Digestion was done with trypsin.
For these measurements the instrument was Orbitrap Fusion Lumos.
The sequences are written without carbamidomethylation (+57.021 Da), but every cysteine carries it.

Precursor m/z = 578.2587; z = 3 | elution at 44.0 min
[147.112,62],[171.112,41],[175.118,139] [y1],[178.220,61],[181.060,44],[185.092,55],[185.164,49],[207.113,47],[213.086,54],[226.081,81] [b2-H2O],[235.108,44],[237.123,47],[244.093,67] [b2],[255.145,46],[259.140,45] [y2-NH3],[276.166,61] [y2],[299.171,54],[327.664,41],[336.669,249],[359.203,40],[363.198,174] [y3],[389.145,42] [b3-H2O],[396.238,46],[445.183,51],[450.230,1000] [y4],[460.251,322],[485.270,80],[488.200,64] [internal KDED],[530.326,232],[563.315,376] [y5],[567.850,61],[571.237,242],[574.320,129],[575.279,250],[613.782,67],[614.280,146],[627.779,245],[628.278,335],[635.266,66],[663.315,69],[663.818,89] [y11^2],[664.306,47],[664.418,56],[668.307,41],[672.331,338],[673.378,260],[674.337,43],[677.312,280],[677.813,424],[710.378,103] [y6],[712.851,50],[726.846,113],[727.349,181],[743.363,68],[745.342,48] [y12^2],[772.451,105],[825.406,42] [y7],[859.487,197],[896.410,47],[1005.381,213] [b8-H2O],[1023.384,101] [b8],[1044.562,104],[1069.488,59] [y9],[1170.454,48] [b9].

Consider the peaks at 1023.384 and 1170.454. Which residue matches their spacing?
A difference of 147.070 is observed; it matches phenylalanine (F), residue mass 147.068.

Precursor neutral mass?
It comes to 1731.754 Da, via (m/z − 1.00728) × 3.

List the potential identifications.
ENYEKDEDFLSSTR
Est. probability: 99%

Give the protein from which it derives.
Multiple PDZ domain protein (MPDZ, O75970), residues 492 to 505.

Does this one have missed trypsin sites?
After K5; 1 in total.

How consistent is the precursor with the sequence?
The deviation from the calculated m/z of 578.2602 is -2.6 ppm.